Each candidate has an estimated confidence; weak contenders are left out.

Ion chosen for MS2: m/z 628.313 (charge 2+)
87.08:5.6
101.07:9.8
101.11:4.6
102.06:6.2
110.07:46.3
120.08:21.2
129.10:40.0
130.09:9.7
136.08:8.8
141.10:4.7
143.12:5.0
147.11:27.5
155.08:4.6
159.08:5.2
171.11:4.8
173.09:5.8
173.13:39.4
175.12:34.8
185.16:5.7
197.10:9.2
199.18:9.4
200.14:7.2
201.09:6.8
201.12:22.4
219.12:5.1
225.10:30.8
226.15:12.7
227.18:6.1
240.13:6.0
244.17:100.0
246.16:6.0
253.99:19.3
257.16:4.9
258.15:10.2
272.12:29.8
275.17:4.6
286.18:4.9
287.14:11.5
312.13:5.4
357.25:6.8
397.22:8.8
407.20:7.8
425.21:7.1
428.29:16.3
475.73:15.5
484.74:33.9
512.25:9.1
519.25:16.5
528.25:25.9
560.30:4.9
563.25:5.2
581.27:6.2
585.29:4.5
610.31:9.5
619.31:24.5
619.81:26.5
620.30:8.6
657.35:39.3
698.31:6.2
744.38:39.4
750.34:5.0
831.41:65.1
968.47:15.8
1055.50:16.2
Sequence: SLSHSSPWQAR
Conf.: 99%
Mods: none
Theoretical neutral mass: 1254.6105 Da
Explained intensity: 58%
Explained peaks:
- 175.12: y1 +R
- 246.16: y2 +A
- 560.30: y4 +WQ
- 657.35: y5 +P
- 744.38: y6 +S
- 831.41: y7 +S
- 968.47: y8 +H
- 484.74: y8^2
- 1055.50: y9 +S
- 528.25: y9^2
- 201.12: b2 +SL
- 425.21: b4 +SH
- 512.25: b5 +S
- 475.73: y8-H2O^2
- 519.25: y9-H2O^2
- 407.20: b4-H2O
- 581.27: b6-H2O
- 173.13: a2
- 397.22: a4
- 619.31: precursor-H2O^2
- 619.81: precursor-NH3^2
- 197.10: internal SH-CO
- 225.10: internal SH
- 272.12: internal SSP
- 312.13: internal SHS
- 101.07: immonium Q
- 110.07: immonium H

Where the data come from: Species in the dataset: Homo sapiens and Mus musculus. Peptides were generated by digestion with trypsin. Measurements were performed with Q Exactive as the instrument.